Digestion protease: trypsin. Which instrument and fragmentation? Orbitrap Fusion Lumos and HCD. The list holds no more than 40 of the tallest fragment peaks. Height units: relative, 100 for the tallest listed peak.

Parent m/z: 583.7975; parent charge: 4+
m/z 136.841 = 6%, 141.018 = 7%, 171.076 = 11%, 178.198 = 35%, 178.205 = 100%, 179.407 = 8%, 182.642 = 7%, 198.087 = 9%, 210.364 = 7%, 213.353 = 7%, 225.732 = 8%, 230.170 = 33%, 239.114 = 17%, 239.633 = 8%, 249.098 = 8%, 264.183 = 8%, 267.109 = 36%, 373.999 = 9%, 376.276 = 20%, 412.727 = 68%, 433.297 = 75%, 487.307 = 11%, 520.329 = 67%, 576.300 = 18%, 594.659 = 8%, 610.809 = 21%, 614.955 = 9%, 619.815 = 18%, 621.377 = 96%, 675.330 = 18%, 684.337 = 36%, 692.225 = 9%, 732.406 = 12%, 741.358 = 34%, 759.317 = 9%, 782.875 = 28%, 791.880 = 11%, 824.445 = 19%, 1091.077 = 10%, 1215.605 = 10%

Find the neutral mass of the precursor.
In daltons, 2331.161, from (m/z − 1.00728) × 4.

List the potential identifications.
HEAEK[TMT6plex]PETSENTETSGK[TMT6plex] (prob. 99%)

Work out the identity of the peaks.
whole tag	230.170
a2	239.114
b2-18	249.098
b2	267.109
y1	376.276
b5(2+)	412.727
y2	433.297
internal EK[TMT6plex]	487.307
y3	520.329
b8(2+)	576.300
b9-18(2+)	610.809
b9(2+)	619.815
y4	621.377
b10-18(2+)	675.330
b10(2+)	684.337
y5-18	732.406
b11(2+)	741.358
b12-18(2+)	782.875
b12(2+)	791.880
b5	824.445

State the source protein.
LIM domain and actin-binding protein 1 (Lima1, Q9ERG0), residues 170 to 186.

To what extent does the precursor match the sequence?
Since the calculated m/z is 583.7972, the error works out to +0.6 ppm.

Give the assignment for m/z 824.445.
m/z 824.445 is identified as b5, representing the first 5 residues (HEAEK), charge 1+.

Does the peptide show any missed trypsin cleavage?
None present.